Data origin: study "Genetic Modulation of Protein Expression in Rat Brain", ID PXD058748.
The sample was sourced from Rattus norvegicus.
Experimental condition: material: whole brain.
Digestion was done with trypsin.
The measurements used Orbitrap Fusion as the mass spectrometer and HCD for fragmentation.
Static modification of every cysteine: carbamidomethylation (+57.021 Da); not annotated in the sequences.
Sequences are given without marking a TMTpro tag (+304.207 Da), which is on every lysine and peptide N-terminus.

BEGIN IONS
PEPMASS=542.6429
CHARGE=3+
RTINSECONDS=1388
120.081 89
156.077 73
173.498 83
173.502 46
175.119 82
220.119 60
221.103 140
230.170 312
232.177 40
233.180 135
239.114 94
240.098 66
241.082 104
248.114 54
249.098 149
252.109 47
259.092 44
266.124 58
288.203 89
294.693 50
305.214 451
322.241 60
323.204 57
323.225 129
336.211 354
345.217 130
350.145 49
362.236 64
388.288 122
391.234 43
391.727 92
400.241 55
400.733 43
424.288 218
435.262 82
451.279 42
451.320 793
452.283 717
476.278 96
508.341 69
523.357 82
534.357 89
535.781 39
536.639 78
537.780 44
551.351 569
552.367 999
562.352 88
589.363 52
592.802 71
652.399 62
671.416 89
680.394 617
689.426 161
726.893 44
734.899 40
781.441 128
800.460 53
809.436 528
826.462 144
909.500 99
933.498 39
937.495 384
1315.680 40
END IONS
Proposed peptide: FVEEQHTK
Conf.: near certain
Elemental formula: C61[13C]14H118N14[15N]4O21
Calculated mass: 1624.9070 Da
Precursor mass error: -0.1 ppm
Explained intensity: 73%
Backbone bonds with an ion: 7 of 7
Protein match: Synapse-associated protein 1 (Syap1, A6K2N4)
Protein's organism: Rattus norvegicus
Neutral mass: 1624.907 Da
Residues the ladder does not order: none
Peak labels:
451.320 y(1)
552.367 y(2)
689.426 y(3)
345.217 y(3)(2+)
452.283 b(1)
551.351 b(2)
680.394 b(3)
809.436 b(4)
937.495 b(5)
537.780 b(6)(2+)
534.357 y(2)-H2O
671.416 y(3)-H2O
336.211 y(3)-H2O(2+)
800.460 y(4)-NH3
400.241 y(4)-H2O(2+)
400.733 y(4)-NH3(2+)
424.288 a(1)
523.357 a(2)
652.399 a(3)
781.441 a(4)
909.500 a(5)
536.639 precursor-H2O(3+)
221.103 internal-HT-H2O
239.114 internal-HT
241.082 internal-EE-H2O
259.092 internal-EE
266.124 internal-QH
120.081 imm F
305.214 cleaved tag